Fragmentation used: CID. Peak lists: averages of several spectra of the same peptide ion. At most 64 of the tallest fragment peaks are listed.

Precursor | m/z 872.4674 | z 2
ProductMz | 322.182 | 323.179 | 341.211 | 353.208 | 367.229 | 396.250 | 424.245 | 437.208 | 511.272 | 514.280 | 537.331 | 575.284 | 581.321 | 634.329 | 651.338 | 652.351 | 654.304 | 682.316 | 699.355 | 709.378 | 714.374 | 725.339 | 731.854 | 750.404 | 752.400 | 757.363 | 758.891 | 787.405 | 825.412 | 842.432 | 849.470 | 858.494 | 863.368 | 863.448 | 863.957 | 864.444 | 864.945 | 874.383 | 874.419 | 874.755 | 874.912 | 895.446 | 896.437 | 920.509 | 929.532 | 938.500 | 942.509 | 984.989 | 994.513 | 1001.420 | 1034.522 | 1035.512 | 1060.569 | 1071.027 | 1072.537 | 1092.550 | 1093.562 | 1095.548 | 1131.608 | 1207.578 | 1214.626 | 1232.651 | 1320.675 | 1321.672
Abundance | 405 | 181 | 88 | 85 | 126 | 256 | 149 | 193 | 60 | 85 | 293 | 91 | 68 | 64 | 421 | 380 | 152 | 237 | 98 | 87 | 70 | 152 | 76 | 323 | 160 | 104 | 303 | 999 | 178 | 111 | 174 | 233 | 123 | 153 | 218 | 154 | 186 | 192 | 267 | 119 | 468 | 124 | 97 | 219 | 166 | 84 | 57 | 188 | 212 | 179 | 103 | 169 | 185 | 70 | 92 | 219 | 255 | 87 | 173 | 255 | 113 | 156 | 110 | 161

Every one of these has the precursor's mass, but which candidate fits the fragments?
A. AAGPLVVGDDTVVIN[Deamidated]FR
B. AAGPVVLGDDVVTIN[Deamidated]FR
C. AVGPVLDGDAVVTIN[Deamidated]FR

Option C.

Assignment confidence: secure
Peak identities: 322.182: y2 +FR, 437.208: y3 +N[Deamidated], 651.338: y5 +TI, 750.404: y6 +V, 849.470: y7 +V, 920.509: y8 +A, 1092.550: y10 +GD, 1207.578: y11 +D, 1320.675: y12 +L, 758.891: y14²⁺ +PV, 787.405: y15²⁺ +G, 424.245: b5, 537.331: b6 +L, 652.351: b7 +D, 709.378: b8 +G, 895.446: b10 +DA, 994.513: b11 +V, 1093.562: b12 +V, 396.250: a5, 863.448: prec-H2O²⁺, 353.208: int. VGPV, 367.229: int. GPVL, 323.179: y2 13C, 863.957: prec-H2O²⁺ 13C, 896.437: b10 13C, 1321.672: y12 13C